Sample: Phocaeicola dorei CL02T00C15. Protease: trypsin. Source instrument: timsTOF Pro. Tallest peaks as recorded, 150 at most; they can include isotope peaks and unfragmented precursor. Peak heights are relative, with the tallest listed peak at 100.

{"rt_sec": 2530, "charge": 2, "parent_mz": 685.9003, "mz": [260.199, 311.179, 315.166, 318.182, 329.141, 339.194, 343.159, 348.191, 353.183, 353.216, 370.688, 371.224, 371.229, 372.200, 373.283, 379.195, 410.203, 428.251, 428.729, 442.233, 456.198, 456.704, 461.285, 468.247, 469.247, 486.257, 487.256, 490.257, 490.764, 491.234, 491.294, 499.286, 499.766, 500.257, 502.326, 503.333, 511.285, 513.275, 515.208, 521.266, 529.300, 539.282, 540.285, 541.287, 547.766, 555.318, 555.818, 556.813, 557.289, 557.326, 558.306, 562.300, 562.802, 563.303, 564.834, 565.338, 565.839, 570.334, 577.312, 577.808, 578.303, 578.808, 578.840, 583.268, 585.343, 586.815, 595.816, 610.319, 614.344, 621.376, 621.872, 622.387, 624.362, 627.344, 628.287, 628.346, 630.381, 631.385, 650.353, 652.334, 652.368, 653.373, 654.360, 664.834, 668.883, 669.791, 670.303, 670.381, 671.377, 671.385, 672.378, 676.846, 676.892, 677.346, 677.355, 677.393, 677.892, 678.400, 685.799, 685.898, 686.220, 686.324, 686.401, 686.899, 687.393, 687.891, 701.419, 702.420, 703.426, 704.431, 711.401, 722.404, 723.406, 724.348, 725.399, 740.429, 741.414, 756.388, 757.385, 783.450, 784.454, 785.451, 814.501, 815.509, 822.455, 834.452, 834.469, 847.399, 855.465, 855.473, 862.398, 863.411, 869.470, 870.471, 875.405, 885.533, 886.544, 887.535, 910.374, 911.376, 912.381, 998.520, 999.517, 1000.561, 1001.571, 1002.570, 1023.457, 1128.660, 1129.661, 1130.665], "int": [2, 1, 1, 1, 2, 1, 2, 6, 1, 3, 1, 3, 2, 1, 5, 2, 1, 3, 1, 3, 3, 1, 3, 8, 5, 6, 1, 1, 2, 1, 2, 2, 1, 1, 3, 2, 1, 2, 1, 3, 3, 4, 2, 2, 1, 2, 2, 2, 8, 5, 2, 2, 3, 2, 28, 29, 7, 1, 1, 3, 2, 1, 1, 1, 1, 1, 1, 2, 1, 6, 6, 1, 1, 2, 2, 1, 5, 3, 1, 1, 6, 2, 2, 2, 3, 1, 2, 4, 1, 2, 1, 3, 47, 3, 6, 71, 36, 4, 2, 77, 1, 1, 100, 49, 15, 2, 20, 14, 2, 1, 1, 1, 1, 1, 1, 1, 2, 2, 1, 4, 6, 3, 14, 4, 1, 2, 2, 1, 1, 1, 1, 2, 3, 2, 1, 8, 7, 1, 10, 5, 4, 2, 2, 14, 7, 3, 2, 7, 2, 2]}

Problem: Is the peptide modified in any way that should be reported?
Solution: No, none to report.

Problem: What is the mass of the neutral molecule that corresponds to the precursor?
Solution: Take the m/z, subtract 1.00728, multiply what remains by 2, and you get 1369.786 Da.

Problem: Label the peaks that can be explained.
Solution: 260.199 -> y2 | 373.283 -> y3 | 502.326 -> y4 | 630.381 -> y5 | 701.419 -> y6 | 814.501 -> y7 | 885.533 -> y8 | 1000.561 -> y9 | 1128.660 -> y10 | 564.834 -> y10++ | 621.376 -> y11++ | 371.229 -> b3 | 486.257 -> b4 | 557.289 -> b5 | 670.381 -> b6 | 741.414 -> b7 | 869.470 -> b8 | 998.520 -> b9 | 499.766 -> b9++ | 353.216 -> b3-H2O | 468.247 -> b4-H2O | 539.282 -> b5-H2O | 652.368 -> b6-H2O | 723.406 -> b7-H2O | 490.764 -> b9-H2O++ | 529.300 -> a5 | 676.892 -> prec-H2O++ | 677.393 -> prec-NH3++ | 685.898 -> prec++ | 315.166 -> internal KDA | 428.251 -> internal IKDA | 442.233 -> internal IAQE | 469.247 -> b4-H2O M+1 | 487.256 -> b4 M+1 | 503.333 -> y4 M+1 | 540.285 -> b5-H2O M+1 | 541.287 -> b5-H2O M+2 | 565.338 -> y10++ M+1 | 565.839 -> y10++ M+2 | 621.872 -> y11++ M+1 | 631.385 -> y5 M+1 | 653.373 -> b6-H2O M+1 | 671.385 -> b6 M+1 | 677.892 -> prec-NH3++ M+1 | 678.400 -> prec-NH3++ M+2 | 686.401 -> prec++ M+1 | 686.899 -> prec++ M+2 | 702.420 -> y6 M+1 | 703.426 -> y6 M+2 | 704.431 -> y6 M+3 | 815.509 -> y7 M+1 | 870.471 -> b8 M+1 | 886.544 -> y8 M+1 | 999.517 -> b9 M+1 | 1001.571 -> y9 M+1 | 1002.570 -> y9 M+2 | 1129.661 -> y10 M+1 | 1130.665 -> y10 M+2

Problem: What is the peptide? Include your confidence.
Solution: {"EIKDAIAQEILK": "99%"}